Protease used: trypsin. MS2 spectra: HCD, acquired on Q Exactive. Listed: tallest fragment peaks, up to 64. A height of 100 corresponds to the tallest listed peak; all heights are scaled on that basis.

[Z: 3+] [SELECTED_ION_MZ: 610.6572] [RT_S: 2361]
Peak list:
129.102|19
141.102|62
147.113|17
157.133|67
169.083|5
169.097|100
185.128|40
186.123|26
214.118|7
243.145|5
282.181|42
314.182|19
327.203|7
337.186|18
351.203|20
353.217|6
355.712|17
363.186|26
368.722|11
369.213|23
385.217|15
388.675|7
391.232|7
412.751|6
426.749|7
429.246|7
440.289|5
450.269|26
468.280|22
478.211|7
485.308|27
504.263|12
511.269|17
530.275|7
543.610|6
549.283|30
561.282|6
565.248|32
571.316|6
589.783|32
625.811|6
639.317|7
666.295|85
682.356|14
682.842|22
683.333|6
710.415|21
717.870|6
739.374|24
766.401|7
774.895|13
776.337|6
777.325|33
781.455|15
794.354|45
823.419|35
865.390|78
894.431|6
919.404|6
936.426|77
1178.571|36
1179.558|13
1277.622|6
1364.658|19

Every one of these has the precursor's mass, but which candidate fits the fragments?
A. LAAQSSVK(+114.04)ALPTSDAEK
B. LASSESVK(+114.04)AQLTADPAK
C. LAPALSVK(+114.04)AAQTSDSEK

C, i.e. LAPALSVK(+114.04)AAQTSDSEK. Count the b and y ions that match: 3 for A, 3 for B and 20 for C.

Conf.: high
Ions assigned:
- y1-H2O, 129.102
- int(AP-CO), 141.102
- y1, 147.113
- a2, 157.133
- int(AP), 169.097
- b2, 185.128
- b3, 282.181
- int(K(+114.04)A), 314.182
- b4, 353.217
- y3, 363.186
- int(PALS), 369.213
- int(K(+114.04)AA), 385.217
- y7-H2O^2, 388.675
- int(SVK(+114.04)), 429.246
- int(PALSV), 468.280
- y4, 478.211
- y15^3, 549.283
- y5, 565.248
- y10^2, 589.783
- y11^2, 639.317
- y6, 666.295
- y12^2, 682.842
- int(PALSVK(+114.04)), 710.415
- y13^2, 739.374
- y14^2, 774.895
- y7-H2O, 776.337
- y7-NH3, 777.325
- y7, 794.354
- y15^2, 823.419
- y8, 865.390
- y9-NH3, 919.404
- y9, 936.426
- y10, 1178.571
- y11, 1277.622
- y12, 1364.658